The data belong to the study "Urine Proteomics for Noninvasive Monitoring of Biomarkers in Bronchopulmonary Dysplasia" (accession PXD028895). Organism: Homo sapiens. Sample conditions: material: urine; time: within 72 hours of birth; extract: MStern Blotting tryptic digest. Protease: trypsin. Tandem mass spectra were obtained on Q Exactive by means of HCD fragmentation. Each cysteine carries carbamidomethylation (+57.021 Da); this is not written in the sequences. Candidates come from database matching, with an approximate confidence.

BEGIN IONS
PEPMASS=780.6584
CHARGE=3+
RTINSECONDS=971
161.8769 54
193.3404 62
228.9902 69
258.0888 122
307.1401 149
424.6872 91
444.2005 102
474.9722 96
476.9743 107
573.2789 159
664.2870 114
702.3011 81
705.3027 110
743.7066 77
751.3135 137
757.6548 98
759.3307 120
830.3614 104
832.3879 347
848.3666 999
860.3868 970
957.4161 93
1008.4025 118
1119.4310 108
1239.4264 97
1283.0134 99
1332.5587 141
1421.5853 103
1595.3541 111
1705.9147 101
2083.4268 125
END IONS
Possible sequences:
1. [+27.9949]-RPYQEGTPCSQCPSGYHCK 85%
PTMs: formylation on the N-terminus
Theoretical neutral mass: 2338.9518 Da
Precursor error: +0.7 ppm
Backbone bonds with an ion: 9 of 18
From protein: Peptidase inhibitor 16 (PI16, Q6UXB8)
Position in protein: 175-193
Observed mass: 2338.953 Da
Ion assignments:
- y2, 307.1401
- y3, 444.2005
- y5, 664.2870
- y6, 751.3135
- y7, 848.3666
- y7++, 424.6872
- y8, 1008.4025
- b4, 573.2789
- b6, 759.3307
- b7, 860.3868
- b11, 1332.5587
- y7-H2O, 830.3614
- y9-NH3, 1119.4310
- a7, 832.3879
- internal PC, 258.0888